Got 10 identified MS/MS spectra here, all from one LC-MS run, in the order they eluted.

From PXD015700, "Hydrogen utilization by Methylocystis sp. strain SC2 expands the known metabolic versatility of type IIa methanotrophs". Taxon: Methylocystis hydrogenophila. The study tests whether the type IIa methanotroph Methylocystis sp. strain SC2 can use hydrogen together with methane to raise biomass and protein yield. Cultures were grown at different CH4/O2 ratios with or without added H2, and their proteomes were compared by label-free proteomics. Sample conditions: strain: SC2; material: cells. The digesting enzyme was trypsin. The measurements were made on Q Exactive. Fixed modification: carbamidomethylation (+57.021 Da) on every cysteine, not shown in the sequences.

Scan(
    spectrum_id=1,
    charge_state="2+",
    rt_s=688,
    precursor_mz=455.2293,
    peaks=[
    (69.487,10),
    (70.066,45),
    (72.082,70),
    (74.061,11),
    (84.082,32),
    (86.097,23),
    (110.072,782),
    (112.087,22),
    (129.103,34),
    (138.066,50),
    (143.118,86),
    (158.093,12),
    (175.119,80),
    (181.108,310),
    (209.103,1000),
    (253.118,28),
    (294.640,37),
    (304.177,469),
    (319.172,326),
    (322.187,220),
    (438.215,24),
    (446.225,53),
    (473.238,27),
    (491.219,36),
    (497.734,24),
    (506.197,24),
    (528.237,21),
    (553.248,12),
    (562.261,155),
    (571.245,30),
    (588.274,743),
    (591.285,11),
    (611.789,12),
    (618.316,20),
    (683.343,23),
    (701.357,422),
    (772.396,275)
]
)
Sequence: HALPGDGSR, probability 99%
Calculated mass: 908.4464 Da
Intensity explained: 88%
Bonds covered: 6 of 8
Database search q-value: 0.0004
Neutral mass: 908.444 Da
Assigned peaks: imm P at 70.066 | imm L/I at 86.097 | imm H at 110.072 | imm R-NH3 at 112.087 | y1-NH3 at 158.093 | y1 at 175.119 | a2 at 181.108 | b2 at 209.103 | y6^2 at 294.640 | b3-H2O at 304.177 | y3 at 319.172 | b3 at 322.187 | precursor-H2O^2 at 446.225 | y5 at 491.219 | y6-NH3 at 571.245 | y6 at 588.274 | b6 at 591.285 | y7-H2O at 683.343 | y7 at 701.357 | y8 at 772.396

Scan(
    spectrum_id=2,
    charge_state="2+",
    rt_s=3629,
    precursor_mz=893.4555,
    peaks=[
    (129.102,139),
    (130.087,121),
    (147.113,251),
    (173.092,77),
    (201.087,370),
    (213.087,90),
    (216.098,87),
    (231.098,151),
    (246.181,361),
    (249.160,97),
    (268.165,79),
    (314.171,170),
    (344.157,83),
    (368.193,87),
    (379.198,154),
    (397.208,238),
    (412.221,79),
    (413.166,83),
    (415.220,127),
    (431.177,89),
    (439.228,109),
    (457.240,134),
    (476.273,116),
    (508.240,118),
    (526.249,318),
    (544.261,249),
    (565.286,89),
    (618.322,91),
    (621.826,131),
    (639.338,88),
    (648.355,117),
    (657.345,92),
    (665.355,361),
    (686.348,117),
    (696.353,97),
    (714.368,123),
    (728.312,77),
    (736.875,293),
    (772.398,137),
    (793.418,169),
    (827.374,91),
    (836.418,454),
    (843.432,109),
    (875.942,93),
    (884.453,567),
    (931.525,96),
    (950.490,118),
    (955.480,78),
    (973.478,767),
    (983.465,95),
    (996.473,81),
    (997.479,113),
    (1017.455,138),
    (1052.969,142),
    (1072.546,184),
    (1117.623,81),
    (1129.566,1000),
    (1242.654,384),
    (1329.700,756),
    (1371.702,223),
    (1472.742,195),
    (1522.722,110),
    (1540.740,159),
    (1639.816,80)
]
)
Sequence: EALTEIGVHGMTATEVK, probability 99%
Calculated mass: 1784.8978 Da
Intensity explained: 69%
Bonds covered: 12 of 16
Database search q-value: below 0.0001
Neutral mass: 1784.896 Da
Assigned peaks: y1-H2O at 129.102 | y1-NH3 at 130.087 | y1 at 147.113 | a2 at 173.092 | b2 at 201.087 | int. TE-H2O at 213.087 | int. TE at 231.098 | y2 at 246.181 | b3 at 314.171 | b4-H2O at 397.208 | b4 at 415.220 | y4 at 476.273 | b5-H2O at 526.249 | b5 at 544.261 | y11^2 at 565.286 | y12^2 at 621.826 | b6-H2O at 639.338 | y6 at 648.355 | b6 at 657.345 | y13^2 at 686.348 | b7-H2O at 696.353 | b7 at 714.368 | y14^2 at 736.875 | y15^2 at 793.418 | y8 at 836.418 | precursor-H2O^2 at 884.453 | b9 at 950.490 | y9 at 973.478 | y10 at 1072.546 | y11 at 1129.566 | y12 at 1242.654 | y13 at 1371.702 | y14 at 1472.742 | b15-H2O at 1522.722 | b15 at 1540.740 | b16 at 1639.816

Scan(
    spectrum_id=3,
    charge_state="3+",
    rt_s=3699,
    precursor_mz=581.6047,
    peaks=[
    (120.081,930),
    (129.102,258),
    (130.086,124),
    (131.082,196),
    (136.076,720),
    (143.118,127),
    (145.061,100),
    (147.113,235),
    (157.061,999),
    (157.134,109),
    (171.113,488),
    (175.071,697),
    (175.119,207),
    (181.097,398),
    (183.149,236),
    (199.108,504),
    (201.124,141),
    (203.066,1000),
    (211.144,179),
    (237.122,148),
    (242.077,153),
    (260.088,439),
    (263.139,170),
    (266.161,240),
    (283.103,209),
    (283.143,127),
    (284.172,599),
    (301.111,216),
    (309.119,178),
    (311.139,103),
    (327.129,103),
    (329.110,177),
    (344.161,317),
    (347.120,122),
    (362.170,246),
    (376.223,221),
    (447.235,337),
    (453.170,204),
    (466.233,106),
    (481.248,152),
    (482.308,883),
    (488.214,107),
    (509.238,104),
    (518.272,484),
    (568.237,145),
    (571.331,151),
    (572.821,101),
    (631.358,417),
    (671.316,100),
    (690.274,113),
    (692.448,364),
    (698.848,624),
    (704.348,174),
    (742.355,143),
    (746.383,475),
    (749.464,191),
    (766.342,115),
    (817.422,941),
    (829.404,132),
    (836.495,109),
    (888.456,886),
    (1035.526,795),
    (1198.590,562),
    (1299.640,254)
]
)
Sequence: SDGSPTYFAADIAYHK, probability 99%
Calculated mass: 1741.7948 Da
Intensity explained: 68%
Bonds covered: 14 of 15
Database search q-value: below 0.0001
Neutral mass: 1741.792 Da
Assigned peaks: imm F at 120.081 | y1-H2O at 129.102 | y1-NH3 at 130.086 | imm Y at 136.076 | int. GS at 145.061 | y1 at 147.113 | int. PT-CO at 171.113 | a2 at 175.071 | int. PT-H2O at 181.097 | int. PT at 199.108 | b2 at 203.066 | b3-H2O at 242.077 | b3 at 260.088 | y2-H2O at 266.161 | int. YF-CO at 283.143 | y2 at 284.172 | int. YF at 311.139 | b4-H2O at 329.110 | int. PTY-H2O at 344.161 | b4 at 347.120 | int. PTY at 362.170 | y3 at 447.235 | int. PTYF at 509.238 | y4 at 518.272 | y5 at 631.358 | b7-H2O at 690.274 | y12^2 at 698.848 | y6 at 746.383 | y7 at 817.422 | y8 at 888.456 | y9 at 1035.526 | y10 at 1198.590 | y11 at 1299.640

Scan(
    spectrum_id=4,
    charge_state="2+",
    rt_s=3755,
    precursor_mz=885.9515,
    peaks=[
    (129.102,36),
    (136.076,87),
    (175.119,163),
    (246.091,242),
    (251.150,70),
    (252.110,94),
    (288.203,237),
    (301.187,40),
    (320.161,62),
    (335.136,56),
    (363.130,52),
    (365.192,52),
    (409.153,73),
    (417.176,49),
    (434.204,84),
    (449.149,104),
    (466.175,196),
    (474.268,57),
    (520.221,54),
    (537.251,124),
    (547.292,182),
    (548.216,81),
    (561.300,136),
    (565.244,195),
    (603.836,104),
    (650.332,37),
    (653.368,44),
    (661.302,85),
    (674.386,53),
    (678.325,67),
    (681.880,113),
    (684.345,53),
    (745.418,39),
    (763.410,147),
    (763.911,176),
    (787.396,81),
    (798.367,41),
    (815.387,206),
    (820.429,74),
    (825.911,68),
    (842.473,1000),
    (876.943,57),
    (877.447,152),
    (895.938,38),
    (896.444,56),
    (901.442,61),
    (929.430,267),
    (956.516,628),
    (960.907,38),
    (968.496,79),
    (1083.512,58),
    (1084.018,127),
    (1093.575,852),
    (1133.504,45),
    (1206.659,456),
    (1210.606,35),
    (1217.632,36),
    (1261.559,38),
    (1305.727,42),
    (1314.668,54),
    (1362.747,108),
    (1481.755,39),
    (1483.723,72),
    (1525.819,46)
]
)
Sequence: MNYGVIHNPALSGEIR, probability 99%
Calculated mass: 1769.8883 Da
Intensity explained: 87%
Bonds covered: 14 of 15
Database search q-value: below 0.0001
Neutral mass: 1769.888 Da
Assigned peaks: imm Y at 136.076 | y1 at 175.119 | b2 at 246.091 | int. IH at 251.150 | int. HN at 252.110 | y2 at 288.203 | int. YGV at 320.161 | int. NYG at 335.136 | int. IHN at 365.192 | b3 at 409.153 | int. NYGV at 434.204 | b4-NH3 at 449.149 | b4 at 466.175 | y4 at 474.268 | a5 at 537.251 | y10^2 at 547.292 | b5-NH3 at 548.216 | y5 at 561.300 | b5 at 565.244 | y11^2 at 603.836 | a6 at 650.332 | y12^2 at 653.368 | b6-NH3 at 661.302 | y6 at 674.386 | b6 at 678.325 | y13^2 at 681.880 | y7 at 745.418 | y14^2 at 763.410 | y14^2 isotope at 763.911 | a7 at 787.396 | b7-NH3 at 798.367 | b7 at 815.387 | y15^2 at 820.429 | y8 at 842.473 | precursor-H2O^2 at 876.943 | precursor-NH3^2 at 877.447 | b8 at 929.430 | y9 at 956.516 | y10 at 1093.575 | y11 at 1206.659 | b11 at 1210.606 | y12 at 1305.727 | y13 at 1362.747 | y14 at 1525.819

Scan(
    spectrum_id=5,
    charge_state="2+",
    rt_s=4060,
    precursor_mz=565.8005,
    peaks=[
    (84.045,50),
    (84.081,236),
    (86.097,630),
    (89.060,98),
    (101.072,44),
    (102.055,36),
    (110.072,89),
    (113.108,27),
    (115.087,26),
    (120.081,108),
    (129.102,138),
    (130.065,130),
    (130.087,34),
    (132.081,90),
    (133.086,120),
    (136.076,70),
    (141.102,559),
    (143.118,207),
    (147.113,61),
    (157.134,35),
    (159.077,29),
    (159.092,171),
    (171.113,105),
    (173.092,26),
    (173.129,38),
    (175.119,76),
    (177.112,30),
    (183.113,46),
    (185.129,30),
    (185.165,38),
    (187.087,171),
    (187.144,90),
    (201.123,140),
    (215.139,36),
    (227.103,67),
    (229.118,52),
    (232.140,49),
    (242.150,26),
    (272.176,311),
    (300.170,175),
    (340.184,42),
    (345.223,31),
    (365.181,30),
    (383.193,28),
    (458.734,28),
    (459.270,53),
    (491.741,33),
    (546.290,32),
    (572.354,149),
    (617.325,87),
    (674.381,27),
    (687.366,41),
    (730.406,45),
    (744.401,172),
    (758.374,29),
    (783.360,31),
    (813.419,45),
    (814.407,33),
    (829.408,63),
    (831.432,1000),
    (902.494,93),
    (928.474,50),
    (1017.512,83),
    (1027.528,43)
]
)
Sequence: LWSGDLNLGR, probability 99%
Calculated mass: 1129.5880 Da
Intensity explained: 52%
Bonds covered: 8 of 9
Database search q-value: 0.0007
Neutral mass: 1129.586 Da
Assigned peaks: imm L/I at 86.097 | int. LG-CO at 143.118 | imm W at 159.092 | int. LG at 171.113 | y1 at 175.119 | int. DL-CO at 201.123 | int. DL at 229.118 | y2 at 232.140 | a2 at 272.176 | b2 at 300.170 | y3 at 345.223 | y4 at 459.270 | y5 at 572.354 | y7 at 744.401 | y8-H2O at 813.419 | y8-NH3 at 814.407 | y8 at 831.432 | y9 at 1017.512

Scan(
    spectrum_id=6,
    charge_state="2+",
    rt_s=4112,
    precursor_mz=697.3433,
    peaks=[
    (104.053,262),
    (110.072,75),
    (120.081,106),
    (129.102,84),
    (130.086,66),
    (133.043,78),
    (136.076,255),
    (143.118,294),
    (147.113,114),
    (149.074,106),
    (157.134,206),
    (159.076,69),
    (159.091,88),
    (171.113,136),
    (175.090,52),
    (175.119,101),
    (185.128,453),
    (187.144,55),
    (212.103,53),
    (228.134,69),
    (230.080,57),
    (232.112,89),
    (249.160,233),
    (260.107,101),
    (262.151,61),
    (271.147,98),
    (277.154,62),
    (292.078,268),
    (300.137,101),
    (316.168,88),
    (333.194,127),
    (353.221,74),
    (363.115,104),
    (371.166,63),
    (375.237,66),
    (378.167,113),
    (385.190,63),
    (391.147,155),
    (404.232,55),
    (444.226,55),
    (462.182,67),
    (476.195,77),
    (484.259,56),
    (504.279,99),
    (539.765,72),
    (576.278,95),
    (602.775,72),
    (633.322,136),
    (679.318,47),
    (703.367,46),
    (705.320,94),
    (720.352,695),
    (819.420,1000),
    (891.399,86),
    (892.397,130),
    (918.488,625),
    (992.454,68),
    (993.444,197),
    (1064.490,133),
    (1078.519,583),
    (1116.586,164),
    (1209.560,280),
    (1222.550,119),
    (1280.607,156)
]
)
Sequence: IAMCVVSEELSR, probability 99%
Calculated mass: 1392.6741 Da
Intensity explained: 59%
Bonds covered: 11 of 11
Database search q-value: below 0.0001
Neutral mass: 1392.672 Da
Assigned peaks: imm M at 104.053 | imm C(cam) at 133.043 | a2 at 157.134 | y1 at 175.119 | b2 at 185.128 | int. CV-CO at 232.112 | int. CV at 260.107 | y2 at 262.151 | int. MC at 292.078 | b3 at 316.168 | int. AMC at 363.115 | y3 at 375.237 | int. MCV at 391.147 | int. AMCV at 462.182 | b4 at 476.195 | y4 at 504.279 | y9^2 at 539.765 | y5 at 633.322 | y6 at 720.352 | y7 at 819.420 | y8 at 918.488 | y9 at 1078.519 | y10 at 1209.560 | y11 at 1280.607
Likely co-fragmented peptide: GLGTATWEGDAWK/2 at m/z 696.33, with y1 at 147.113 | b2 at 171.113 | b3 at 228.134 | y2 at 333.194 | y3 at 404.232 | y5 at 576.278 | y6 at 705.320 | y7 at 891.399 | y8 at 992.454

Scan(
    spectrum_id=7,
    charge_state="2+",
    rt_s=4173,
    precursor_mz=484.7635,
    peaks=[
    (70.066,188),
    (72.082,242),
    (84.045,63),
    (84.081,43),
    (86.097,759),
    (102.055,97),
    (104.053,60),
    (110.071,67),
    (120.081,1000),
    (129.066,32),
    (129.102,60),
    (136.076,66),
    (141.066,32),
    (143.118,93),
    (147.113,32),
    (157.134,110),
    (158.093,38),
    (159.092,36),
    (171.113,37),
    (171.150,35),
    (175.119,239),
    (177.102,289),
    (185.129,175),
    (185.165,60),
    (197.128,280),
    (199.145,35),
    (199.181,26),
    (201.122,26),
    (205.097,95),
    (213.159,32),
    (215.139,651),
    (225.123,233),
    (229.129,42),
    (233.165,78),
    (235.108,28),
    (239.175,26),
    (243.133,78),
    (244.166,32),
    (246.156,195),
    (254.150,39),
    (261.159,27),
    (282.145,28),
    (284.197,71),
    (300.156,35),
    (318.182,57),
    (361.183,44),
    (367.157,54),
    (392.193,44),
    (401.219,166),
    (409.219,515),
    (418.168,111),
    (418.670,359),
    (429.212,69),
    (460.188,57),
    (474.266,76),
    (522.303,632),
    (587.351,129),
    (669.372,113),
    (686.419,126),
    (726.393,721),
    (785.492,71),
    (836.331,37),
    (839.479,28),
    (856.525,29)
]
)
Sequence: ELGFLYAR, probability 99%
Calculated mass: 967.5127 Da
Intensity explained: 68%
Bonds covered: 7 of 7
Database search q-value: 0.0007
Neutral mass: 967.512 Da
Assigned peaks: imm E-H2O at 84.045 | imm L/I at 86.097 | a1 at 102.055 | imm F at 120.081 | imm Y at 136.076 | int. LG-CO at 143.118 | y1-NH3 at 158.093 | int. LG at 171.113 | y1 at 175.119 | int. GF-CO at 177.102 | int. GF at 205.097 | a2 at 215.139 | b2-H2O at 225.123 | y2-NH3 at 229.129 | int. FL-CO at 233.165 | int. YA at 235.108 | b2 at 243.133 | y2 at 246.156 | int. FL at 261.159 | b3-H2O at 282.145 | b3 at 300.156 | int. LGF at 318.182 | y3-NH3 at 392.193 | y3 at 409.219 | b4-H2O at 429.212 | y4 at 522.303 | y5 at 669.372 | y6 at 726.393 | y7 at 839.479

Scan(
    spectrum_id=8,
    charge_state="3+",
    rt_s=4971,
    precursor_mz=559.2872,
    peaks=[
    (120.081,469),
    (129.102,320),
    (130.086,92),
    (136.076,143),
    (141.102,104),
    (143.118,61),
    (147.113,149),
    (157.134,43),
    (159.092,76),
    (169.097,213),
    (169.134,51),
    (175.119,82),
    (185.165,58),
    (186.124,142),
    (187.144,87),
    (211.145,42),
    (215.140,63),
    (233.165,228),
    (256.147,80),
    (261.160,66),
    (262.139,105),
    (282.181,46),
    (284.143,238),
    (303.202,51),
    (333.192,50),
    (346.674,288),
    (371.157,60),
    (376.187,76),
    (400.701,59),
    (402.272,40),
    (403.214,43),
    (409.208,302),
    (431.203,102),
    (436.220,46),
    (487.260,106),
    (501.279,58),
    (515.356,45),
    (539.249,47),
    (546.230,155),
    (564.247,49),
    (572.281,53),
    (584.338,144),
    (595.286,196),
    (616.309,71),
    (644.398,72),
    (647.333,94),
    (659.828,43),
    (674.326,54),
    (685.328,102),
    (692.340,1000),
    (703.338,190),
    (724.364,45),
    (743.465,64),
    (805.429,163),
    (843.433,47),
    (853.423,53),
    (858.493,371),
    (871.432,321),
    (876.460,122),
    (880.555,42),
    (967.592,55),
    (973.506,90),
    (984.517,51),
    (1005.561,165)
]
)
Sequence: GKFPADSPALPWFDK, probability 99%
Calculated mass: 1674.8406 Da
Intensity explained: 64%
Bonds covered: 12 of 14
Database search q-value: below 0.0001
Neutral mass: 1674.840 Da
Assigned peaks: imm F at 120.081 | y1-H2O at 129.102 | y1-NH3 at 130.086 | y1 at 147.113 | imm W at 159.092 | b2-NH3 at 169.097 | b2 at 186.124 | int. LP at 211.145 | y2 at 262.139 | int. PAL at 282.181 | b3 at 333.192 | y5^2 at 346.674 | int. PADS at 371.157 | b8^2 at 400.701 | y6^2 at 403.214 | y3 at 409.208 | b9^2 at 436.220 | y8^2 at 487.260 | b5 at 501.279 | int. PADSPA at 539.249 | y4 at 595.286 | b6 at 616.309 | y5-H2O at 674.326 | b7-H2O at 685.328 | y5 at 692.340 | b7 at 703.338 | y6 at 805.429 | a9 at 843.433 | b9-H2O at 853.423 | b9 at 871.432 | y7 at 876.460 | y8 at 973.506 | b10 at 984.517

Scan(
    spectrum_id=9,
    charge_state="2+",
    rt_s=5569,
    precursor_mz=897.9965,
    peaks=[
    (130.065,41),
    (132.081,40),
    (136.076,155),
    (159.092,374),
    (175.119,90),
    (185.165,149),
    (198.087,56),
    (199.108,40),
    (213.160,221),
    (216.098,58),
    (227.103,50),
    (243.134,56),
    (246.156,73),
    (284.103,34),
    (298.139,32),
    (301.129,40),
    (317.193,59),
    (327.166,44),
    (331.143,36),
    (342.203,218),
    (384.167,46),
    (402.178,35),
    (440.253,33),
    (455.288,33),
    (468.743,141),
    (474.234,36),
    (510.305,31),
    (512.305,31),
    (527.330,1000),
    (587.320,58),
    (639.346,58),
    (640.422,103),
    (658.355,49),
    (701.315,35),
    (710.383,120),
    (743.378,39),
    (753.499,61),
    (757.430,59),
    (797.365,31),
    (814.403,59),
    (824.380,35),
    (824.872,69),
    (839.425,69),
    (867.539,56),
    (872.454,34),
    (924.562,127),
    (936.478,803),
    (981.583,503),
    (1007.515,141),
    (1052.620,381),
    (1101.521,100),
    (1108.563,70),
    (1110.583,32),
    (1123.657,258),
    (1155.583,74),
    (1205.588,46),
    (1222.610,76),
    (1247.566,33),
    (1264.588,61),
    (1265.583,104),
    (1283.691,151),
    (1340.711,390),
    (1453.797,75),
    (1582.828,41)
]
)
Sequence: VLELGCAAGGNLIPLAAR, probability 99%
Calculated mass: 1793.9822 Da
Intensity explained: 55%
Bonds covered: 15 of 17
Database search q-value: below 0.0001
Neutral mass: 1793.978 Da
Assigned peaks: y1 at 175.119 | a2 at 185.165 | b2 at 213.160 | int. LE at 243.134 | y2 at 246.156 | y3 at 317.193 | int. LGC at 331.143 | b3 at 342.203 | int. LGCA at 402.178 | b4 at 455.288 | y5-NH3 at 510.305 | b5 at 512.305 | y5 at 527.330 | b7 at 743.378 | y7 at 753.499 | y8 at 867.539 | y9 at 924.562 | y10 at 981.583 | y11 at 1052.620 | y12 at 1123.657 | b12 at 1155.583 | y13 at 1283.691 | y14 at 1340.711 | y15 at 1453.797 | y16 at 1582.828

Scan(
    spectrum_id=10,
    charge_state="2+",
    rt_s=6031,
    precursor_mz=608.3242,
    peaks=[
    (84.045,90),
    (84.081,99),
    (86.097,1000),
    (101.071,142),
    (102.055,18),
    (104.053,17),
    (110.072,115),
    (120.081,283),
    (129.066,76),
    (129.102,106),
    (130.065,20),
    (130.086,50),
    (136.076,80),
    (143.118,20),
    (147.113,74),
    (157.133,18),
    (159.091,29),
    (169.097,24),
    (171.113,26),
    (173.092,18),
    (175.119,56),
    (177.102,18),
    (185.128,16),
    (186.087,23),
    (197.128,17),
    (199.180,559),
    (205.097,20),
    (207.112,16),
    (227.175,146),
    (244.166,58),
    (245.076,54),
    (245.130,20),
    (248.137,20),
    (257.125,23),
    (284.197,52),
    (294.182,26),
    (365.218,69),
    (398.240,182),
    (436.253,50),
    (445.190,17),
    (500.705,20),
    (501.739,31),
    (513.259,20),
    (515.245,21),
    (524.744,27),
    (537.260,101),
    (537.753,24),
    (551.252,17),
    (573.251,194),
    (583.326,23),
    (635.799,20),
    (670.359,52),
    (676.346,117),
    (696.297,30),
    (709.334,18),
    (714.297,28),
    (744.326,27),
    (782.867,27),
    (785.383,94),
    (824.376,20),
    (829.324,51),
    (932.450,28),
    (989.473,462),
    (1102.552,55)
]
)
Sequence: LLGFDSFAAFK, probability 99%
Calculated mass: 1214.6336 Da
Intensity explained: 63%
Bonds covered: 10 of 10
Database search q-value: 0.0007
Neutral mass: 1214.634 Da
Assigned peaks: imm K-NH3 at 84.081 | imm L/I at 86.097 | imm F at 120.081 | y1-H2O at 129.102 | y1-NH3 at 130.086 | int. LG-CO at 143.118 | y1 at 147.113 | int. LG at 171.113 | int. GF-CO at 177.102 | a2 at 199.180 | int. GF at 205.097 | b2 at 227.175 | b3 at 284.197 | y2 at 294.182 | y3 at 365.218 | y4 at 436.253 | y5 at 583.326 | y6 at 670.359 | y7 at 785.383 | y8 at 932.450 | y9 at 989.473 | y10 at 1102.552